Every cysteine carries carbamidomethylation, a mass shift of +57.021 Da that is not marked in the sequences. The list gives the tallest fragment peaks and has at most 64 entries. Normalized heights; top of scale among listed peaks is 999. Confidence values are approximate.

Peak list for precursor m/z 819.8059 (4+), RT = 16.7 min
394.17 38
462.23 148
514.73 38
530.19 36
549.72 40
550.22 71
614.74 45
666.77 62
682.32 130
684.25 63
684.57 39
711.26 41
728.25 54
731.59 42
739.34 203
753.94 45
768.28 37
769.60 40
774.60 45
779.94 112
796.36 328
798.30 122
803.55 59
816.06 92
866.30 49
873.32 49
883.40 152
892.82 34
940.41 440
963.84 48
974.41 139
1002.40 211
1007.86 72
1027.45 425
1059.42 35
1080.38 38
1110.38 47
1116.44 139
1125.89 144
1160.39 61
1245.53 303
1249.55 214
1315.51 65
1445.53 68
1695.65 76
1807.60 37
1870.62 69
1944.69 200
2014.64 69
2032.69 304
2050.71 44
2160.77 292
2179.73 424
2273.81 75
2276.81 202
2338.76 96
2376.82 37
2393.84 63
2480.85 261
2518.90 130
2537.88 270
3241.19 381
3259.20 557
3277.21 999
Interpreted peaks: 462.23 (y6), 682.32 (y8 +GY), 739.34 (y9 +G), 796.36 (y10 +G), 883.40 (y11 +S), 940.41 (y12 +G), 1027.45 (y13 +S), 1944.69 (y23), 2160.77 (y25 +ES), 798.30 (b11), 1002.40 (b13 +GF), 1059.42 (b14 +G), 1116.44 (b15 +G), 666.77 (b17^2+ +ES), 2393.84 (b29), 2480.85 (b30 +S), 2537.88 (b31 +G), 1870.62 (y22-NH3), 963.84 (y23-H2O^2+), 1007.86 (y24-NH3^2+), 549.72 (b15-H2O^2+), 974.41 (a13)
Top hit: GGSGGSHGGGSGFGGESGGSYGGGEEASGSGGGYGGGSGK + an iron(III) ion in place of three protons (+52.911 Da) (site open)
ID confidence: 40%
Not ruled out: anything else (prob. 60%)

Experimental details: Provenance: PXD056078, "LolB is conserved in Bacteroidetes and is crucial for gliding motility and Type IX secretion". Sample: Flavobacterium johnsoniae. Protein cleavage by trypsin. Acquisition instrument: timsTOF Pro.